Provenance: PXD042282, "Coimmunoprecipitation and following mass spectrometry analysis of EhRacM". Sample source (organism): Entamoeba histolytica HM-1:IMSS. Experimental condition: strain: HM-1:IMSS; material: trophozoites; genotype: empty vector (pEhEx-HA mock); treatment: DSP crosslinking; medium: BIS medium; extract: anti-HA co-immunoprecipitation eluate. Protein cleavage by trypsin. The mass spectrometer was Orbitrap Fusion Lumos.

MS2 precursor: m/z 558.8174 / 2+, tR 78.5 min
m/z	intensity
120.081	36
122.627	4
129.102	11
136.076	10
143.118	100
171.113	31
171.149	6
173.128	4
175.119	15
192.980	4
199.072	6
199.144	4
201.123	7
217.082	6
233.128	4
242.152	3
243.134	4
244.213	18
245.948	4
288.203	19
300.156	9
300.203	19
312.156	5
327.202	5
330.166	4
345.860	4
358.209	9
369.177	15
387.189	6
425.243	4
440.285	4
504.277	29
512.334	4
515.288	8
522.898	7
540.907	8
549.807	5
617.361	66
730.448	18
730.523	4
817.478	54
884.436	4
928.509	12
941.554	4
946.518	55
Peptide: GIESILSELR
Reliability: 0.99
Mods: none | Molecular formula: C48H85N13O17 | Calculated monoisotopic mass: 1115.6186 Da | Error: +1.4 ppm | Explained intensity: 71% | Protein match: Uncharacterized protein (EHI_177640, C4LY17) | Organism: Entamoeba histolytica | Order not shown by the fragments: G1-I2, S7-E8
Peak identities:
* 143.118 = a2
* 171.113 = b2
* 173.128 = internal SI-CO
* 175.119 = y1
* 199.072 = internal ES-H2O
* 201.123 = internal SI
* 217.082 = internal ES
* 243.134 = internal IE
* 288.203 = y2
* 300.156 = b3
* 312.156 = internal IES-H2O
* 330.166 = internal IES
* 369.177 = b4-H2O
* 387.189 = b4
* 504.277 = y4
* 549.807 = precursor-H2O²⁺
* 617.361 = y5
* 730.448 = y6
* 817.478 = y7
* 928.509 = y8-H2O
* 946.518 = y8